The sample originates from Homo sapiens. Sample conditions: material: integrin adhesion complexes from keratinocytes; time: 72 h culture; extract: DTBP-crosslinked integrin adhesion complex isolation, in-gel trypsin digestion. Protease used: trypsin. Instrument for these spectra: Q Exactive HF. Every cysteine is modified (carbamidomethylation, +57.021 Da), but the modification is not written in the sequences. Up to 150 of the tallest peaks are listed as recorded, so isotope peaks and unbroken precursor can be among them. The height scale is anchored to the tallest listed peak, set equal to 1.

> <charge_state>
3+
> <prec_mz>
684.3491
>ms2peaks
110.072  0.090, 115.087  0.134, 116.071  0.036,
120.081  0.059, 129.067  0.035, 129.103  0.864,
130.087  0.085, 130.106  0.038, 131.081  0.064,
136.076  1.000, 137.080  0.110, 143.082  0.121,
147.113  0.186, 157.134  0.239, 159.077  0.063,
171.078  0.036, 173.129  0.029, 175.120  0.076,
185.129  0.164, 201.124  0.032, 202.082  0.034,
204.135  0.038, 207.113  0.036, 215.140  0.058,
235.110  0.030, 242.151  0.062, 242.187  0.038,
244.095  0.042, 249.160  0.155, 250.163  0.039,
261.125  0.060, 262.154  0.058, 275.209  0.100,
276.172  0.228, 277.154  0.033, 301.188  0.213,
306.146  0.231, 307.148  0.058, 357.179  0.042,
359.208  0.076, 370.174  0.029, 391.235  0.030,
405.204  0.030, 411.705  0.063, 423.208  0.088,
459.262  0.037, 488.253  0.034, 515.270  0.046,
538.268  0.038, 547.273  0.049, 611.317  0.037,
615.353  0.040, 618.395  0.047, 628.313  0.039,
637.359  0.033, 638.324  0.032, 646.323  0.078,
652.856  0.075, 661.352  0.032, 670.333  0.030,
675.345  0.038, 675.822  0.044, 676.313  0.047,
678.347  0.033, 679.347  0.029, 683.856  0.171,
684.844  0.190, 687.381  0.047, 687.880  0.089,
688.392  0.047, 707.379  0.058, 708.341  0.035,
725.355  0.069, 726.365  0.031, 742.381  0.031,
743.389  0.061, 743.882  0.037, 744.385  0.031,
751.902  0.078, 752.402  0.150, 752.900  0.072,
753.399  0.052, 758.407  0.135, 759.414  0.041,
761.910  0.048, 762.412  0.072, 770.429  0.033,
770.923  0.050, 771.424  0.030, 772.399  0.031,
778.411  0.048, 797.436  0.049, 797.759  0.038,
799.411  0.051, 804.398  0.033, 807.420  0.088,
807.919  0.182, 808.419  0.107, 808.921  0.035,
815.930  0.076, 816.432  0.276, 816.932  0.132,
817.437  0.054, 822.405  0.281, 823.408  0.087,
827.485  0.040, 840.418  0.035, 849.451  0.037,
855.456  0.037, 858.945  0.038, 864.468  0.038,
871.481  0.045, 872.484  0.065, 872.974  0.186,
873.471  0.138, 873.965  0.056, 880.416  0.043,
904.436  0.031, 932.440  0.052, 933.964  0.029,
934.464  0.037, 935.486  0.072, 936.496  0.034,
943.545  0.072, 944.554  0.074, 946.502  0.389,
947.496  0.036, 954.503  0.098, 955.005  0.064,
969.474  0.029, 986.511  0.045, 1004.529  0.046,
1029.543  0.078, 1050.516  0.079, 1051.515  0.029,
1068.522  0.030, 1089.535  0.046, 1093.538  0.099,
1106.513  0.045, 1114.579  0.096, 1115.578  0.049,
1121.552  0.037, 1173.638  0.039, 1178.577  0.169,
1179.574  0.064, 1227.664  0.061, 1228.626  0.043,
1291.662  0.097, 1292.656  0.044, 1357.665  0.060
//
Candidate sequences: {"LASTNSSVLGADLPSSM[Oxidation]KEK": 0.90}
Modifications: oxidation on M17 | Precursor error: +0.1 ppm | Share of listed intensity explained: 28% | Protein: Treacle protein (TCOF1, Q13428) | Protein positions: 105-124 | Organism: Homo sapiens | Order taken from the database: S3-V8, S16-E19
Labelled peaks:
y1-H2O 129.103
y7 822.405
a2 157.134
y1 147.113
y11 1178.577
b2 185.129
y7-CH4SO 758.407
y12 1291.662
y11-CH4SO 1114.579
y7+i 823.408
y1-NH3 130.087
y9 1050.516
y8 935.486
y6 725.355
y11+i 1179.574
y7²⁺ 411.705
y12-CH4SO 1227.664
y11-CH4SO+i 1115.578
y9-CH4SO 986.511
y12+i 1292.656
y7-CH4SO+i 759.414
y1-H2O+i 130.106
y18²⁺+i 934.464
y10 1121.552
b9-H2O 855.456
y8+i 936.496
precursor-H2O³⁺ 678.347
y7-H2O 804.398
y5 638.324
y6-CH4SO 661.352
y6+i 726.365
b8-H2O 742.381
y9+i 1051.515
y19²⁺ 969.474
y18²⁺ 933.964